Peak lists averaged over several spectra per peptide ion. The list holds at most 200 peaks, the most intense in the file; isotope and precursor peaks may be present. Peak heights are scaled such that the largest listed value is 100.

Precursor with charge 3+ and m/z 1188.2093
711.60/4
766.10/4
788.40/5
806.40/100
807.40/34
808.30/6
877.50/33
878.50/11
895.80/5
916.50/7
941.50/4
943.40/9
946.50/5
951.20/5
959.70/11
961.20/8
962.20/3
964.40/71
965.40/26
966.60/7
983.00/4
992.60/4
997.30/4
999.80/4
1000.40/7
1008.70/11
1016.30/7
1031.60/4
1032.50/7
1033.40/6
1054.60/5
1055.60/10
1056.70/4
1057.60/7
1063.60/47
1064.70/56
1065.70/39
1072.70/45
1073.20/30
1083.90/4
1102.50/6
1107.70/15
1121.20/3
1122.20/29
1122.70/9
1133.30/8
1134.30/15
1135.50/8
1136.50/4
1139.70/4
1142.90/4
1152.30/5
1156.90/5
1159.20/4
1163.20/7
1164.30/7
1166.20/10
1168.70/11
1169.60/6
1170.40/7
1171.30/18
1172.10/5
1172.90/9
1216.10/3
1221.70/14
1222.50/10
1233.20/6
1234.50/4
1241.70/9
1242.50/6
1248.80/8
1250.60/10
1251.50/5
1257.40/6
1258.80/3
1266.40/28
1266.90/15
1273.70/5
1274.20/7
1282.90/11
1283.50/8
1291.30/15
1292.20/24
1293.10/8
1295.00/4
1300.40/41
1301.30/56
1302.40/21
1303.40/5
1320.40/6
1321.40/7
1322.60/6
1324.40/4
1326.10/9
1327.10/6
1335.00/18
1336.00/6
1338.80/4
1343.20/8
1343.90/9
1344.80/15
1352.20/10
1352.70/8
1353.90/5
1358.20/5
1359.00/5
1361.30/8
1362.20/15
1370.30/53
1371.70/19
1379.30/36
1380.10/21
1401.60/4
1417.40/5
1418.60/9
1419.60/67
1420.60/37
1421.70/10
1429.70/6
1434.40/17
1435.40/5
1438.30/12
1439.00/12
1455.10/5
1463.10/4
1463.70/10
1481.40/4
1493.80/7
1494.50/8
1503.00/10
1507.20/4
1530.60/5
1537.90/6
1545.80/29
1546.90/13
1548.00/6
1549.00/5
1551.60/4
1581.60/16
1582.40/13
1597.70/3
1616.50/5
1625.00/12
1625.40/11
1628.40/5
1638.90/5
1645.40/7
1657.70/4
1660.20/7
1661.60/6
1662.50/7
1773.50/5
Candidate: NEASASQC(cam)IAC(cam)QNPNKQNQPTSAVSAPASSETSK
Confidence: almost certain, 99%
Molecular formula: C141H232N46O58S2
Explained intensity: 46%
Bond coverage: 15 of 33
Stretches of unproven order: N1-A3, S6-Q7, C8-A10, C11-Q12, P14-N15, K16-N18, P20-T21, S22-A23, P27-K34
Fragment assignments:
y8	806.40
y9	877.50
y10	964.40
y11	1063.60
y13	1221.70
y15	1419.60
y19(2+)	959.70
y22(2+)	1122.20
y24(2+)	1266.40
y27(2+)	1438.30
y29(2+)	1545.80
y30(2+)	1581.60
y31(2+)	1625.00
b10	1032.50
b12	1320.40
b13	1434.40
b18(2+)	1008.70
b19(2+)	1072.70
b23(2+)	1250.60
b24(2+)	1300.40
b25(2+)	1343.90
b26(2+)	1379.30
b9-18	943.40
b23-18(2+)	1241.70
b24-18(2+)	1291.30
b26-18(2+)	1370.30
y8 iso1	807.40
y9 iso1	878.50
y10 iso1	965.40
y13 iso1	1222.50
y15 iso1	1420.60
b13 iso1	1435.40

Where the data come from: The specimen is from Rattus norvegicus. Frag. method: CID. Fragment tolerance: 0.5 m/z.